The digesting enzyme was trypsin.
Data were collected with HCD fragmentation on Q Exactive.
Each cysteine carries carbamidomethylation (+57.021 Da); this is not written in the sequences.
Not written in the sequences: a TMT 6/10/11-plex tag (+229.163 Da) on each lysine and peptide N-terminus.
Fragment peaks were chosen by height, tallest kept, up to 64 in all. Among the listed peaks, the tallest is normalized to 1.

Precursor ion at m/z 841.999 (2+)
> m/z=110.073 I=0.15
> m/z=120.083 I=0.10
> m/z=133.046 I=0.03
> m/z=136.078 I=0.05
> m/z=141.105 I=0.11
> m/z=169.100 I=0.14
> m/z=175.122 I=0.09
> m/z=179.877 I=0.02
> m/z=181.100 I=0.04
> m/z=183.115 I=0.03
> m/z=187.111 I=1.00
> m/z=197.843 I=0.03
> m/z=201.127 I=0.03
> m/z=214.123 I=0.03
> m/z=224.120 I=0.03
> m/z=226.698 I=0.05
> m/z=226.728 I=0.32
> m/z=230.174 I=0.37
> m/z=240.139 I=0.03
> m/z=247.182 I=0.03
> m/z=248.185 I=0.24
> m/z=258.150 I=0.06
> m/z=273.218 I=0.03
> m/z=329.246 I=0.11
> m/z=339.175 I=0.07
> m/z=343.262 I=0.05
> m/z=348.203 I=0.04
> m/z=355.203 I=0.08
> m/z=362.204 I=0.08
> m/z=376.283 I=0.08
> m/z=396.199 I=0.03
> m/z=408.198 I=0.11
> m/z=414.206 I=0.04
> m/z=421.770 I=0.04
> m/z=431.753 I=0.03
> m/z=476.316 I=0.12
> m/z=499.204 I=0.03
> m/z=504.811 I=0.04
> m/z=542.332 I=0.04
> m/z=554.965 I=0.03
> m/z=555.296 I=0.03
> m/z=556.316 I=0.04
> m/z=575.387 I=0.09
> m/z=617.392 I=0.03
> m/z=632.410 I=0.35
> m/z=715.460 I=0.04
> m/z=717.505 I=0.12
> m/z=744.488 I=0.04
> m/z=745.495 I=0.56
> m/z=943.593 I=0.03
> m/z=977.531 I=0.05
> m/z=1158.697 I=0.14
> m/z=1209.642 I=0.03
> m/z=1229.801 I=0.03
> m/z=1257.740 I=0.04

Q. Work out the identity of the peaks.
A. y2 +PA 187.11; y3 +A 258.15; y4 +P 355.20; b1 +V 329.25; b2 +F 476.32; b3 +V 575.39; b4 +G 632.41; b5 +L 745.50; b7 +PT 943.59; b10 +TGG 1158.70; y2-H2O 169.10; y3-H2O 240.14; a5 717.51; internal-GGV 214.12; internal-PTTGG 414.21; immonium F 120.08; whole tag 230.17

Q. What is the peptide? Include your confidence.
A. VFVGLPTTGGVAPAPA
Estimated probability: 99%

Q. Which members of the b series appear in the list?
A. b1, b2, b3, b4, b5, b7 and b10.